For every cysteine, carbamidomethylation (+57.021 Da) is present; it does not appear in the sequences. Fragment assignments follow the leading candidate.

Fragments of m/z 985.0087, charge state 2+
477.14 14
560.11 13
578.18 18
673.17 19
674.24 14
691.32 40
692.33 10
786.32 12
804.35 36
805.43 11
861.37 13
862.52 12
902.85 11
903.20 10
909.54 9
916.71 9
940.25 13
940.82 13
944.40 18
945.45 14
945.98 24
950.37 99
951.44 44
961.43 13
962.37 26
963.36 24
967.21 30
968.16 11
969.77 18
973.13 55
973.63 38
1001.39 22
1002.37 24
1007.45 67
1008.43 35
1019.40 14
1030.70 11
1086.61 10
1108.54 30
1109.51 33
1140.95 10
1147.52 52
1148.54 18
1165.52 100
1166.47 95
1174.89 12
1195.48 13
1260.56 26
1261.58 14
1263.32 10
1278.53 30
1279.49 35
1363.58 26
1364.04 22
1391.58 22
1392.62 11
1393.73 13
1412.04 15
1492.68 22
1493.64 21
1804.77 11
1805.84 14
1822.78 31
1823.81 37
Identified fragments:
ion	m/z
y12	1165.52
y9	950.37
y10	1007.45
y9 iso1	951.44
b6	691.32
b18 iso1	1823.81
b7	804.35
y10 iso1	1008.43
b18	1822.78
y13	1278.53
y11	1108.54
y13-H2O	1260.56
b9	962.37
b15	1492.68
b10-H2O	1001.39
y14	1391.58
b15 iso1	1493.64
b6-H2O	673.17
b9-H2O	944.40
b5	578.18
y4	477.14
b10	1019.40
b5-H2O	560.11
b14	1393.73
b8	861.37
b7-H2O	786.32
b7 iso1	805.43
y14 iso1	1392.62
b18-H2O	1804.77
b6 iso1	692.33
Sequences that fit:
* SYDVIIIGTGPGGYVCAVK [0.99]
PTMs: only the fixed ones | Molecular formula: C89H141N21O27S | Monoisotopic mass: 1968.0026 Da | Error: +0.1 ppm | Bond coverage: 9 of 18 | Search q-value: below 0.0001

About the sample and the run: Species of origin: Rhizobium cf. leguminosarum. The protein sample was treated with trypsin for digestion. Measured on LTQ Orbitrap Elite (CID). MS2 resolution: low (0.5 m/z tolerance).